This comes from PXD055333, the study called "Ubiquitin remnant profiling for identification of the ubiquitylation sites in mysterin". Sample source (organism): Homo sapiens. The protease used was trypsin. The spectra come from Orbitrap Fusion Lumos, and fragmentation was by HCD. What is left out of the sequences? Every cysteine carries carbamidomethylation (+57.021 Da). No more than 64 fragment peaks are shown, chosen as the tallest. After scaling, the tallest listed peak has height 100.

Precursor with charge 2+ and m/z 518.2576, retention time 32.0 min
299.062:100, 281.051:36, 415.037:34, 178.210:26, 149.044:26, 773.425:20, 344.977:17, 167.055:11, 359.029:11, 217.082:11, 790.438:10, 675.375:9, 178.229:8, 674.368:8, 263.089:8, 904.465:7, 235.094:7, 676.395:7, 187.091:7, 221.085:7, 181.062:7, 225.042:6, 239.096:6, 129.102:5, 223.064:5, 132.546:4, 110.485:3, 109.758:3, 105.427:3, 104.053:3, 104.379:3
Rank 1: MMVQK[GG]ER
Match probability: 90%
Next best: none
PTMs: a diglycine remnant of ubiquitin on K5
Chemical formula: C41H74N14O13S2
Theoretical neutral mass: 1034.5001 Da
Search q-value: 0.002
From protein: Multifunctional protein CAD (CAD, P27708)
Residues: 1949-1955
Residues the ladder does not order: Q4-R7
Fragment assignments:
674.37 y4
773.43 y5
904.47 y6
263.09 b2
235.09 a2
104.05 imm. M